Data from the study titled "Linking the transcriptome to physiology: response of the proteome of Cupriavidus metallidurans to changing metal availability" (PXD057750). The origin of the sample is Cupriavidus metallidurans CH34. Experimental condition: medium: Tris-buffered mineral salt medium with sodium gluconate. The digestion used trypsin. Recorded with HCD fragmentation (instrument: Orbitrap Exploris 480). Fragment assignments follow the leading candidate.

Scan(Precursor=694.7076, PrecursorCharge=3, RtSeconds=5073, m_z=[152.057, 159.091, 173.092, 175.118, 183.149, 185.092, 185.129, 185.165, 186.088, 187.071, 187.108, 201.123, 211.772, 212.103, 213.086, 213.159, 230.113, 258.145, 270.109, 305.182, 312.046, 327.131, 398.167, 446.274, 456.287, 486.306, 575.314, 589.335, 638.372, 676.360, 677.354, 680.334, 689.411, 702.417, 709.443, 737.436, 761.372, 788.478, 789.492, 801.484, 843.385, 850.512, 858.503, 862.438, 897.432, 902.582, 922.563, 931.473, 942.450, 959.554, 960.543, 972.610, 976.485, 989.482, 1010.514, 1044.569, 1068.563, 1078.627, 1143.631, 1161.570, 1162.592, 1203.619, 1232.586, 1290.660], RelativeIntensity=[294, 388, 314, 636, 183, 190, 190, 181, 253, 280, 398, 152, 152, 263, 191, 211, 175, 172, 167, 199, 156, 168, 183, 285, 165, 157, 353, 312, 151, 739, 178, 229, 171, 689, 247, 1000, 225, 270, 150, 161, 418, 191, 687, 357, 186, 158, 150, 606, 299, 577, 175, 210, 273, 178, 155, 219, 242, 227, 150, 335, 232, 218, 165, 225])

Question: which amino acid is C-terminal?
Arginine (R)

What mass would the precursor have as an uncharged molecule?
Evaluating 3 × (m/z − 1.00728) gives 2081.101 Da.

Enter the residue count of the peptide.
Number of residues: 20.

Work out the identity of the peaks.
W immonium = 159.091; y1 = 175.118; internal AGG = 186.088; y4 = 446.274; y5 = 575.314; b6 = 638.372; y6 = 676.360; b7 = 737.436; b8 = 850.512; y7 = 862.438; y8 = 976.485; y11 = 1161.570; y12 = 1232.586

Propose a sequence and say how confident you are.
AAERPLVIAGGANWTEATVR, very high

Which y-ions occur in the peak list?
y1, y4, y5, y6, y7, y8, y11 and y12.